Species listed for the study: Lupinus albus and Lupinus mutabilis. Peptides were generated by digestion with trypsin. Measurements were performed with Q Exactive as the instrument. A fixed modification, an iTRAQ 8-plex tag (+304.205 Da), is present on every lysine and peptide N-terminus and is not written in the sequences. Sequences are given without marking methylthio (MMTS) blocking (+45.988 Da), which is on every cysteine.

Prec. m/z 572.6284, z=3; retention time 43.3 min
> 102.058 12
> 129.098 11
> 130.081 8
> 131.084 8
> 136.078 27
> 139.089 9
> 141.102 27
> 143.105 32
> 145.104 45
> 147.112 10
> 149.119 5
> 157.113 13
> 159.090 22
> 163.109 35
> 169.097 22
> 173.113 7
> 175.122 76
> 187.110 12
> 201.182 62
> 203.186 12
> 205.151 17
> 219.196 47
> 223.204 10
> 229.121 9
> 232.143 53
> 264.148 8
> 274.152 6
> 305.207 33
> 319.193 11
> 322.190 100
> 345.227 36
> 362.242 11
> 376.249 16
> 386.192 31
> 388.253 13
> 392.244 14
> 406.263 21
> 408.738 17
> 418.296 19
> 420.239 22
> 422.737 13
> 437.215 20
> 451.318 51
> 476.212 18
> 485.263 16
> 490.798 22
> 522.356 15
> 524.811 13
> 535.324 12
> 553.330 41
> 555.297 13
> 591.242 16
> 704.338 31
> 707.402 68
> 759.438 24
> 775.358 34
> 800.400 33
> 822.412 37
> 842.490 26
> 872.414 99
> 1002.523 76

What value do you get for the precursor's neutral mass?
The neutral mass is 1714.863 Da, from (m/z − 1.00728) × 3.

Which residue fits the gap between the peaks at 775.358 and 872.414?
The peaks are 97.056 apart, matching proline (P) with residue mass 97.053.

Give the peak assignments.
175.122  y1
232.143  y2
476.212  y4
591.242  y5
775.358  y7
872.414  y8
406.263  b1
553.330  b2
707.402  b4
422.737  b5^2
535.324  b2-H2O

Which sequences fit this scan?
#1 TFPGHPALDEDGR (prob. 99%)

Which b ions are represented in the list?
b1, b2, b4 and b5.

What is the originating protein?
Putative Rab-GTPase-TBC domain-containing protein (Lalb_Chr06g0164381, A0A6A4QCA0, Lupinus albus), residues 309 to 321 (other genes whose proteins hold it: 4).